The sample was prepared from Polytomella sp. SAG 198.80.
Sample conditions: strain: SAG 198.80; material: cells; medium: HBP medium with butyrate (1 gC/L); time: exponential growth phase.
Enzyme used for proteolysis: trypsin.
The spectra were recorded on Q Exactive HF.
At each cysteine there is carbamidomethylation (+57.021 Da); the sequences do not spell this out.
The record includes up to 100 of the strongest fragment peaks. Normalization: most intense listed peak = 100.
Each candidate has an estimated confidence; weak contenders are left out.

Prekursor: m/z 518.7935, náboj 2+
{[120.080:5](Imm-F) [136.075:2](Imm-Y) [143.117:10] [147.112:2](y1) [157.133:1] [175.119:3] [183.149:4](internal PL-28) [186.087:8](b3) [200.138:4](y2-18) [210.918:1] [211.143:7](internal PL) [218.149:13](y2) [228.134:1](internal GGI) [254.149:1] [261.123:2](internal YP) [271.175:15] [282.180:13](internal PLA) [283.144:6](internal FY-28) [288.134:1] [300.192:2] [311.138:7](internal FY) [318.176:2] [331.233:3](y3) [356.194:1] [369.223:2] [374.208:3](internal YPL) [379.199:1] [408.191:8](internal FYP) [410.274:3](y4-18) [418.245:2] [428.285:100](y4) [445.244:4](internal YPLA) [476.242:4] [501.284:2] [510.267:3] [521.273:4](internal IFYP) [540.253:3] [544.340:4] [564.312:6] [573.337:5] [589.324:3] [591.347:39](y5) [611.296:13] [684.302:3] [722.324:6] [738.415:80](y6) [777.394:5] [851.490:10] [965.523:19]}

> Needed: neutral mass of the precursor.
Neutral mass: 1035.572 Da; formula: (m/z − 1.00728) × 2.

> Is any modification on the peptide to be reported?
No modification to report.

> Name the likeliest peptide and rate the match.
* AGGIFYPLAK (confidence 99%)

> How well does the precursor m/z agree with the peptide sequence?
The calculated m/z equals 518.7949; accordingly, the error equals -2.8 ppm.

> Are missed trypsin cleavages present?
The peptide contains none.

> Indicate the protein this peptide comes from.
Uncharacterized protein (PPAR00522_LOCUS15600, A0A7S0VAM7, Polytomella parva), residues 229 to 238.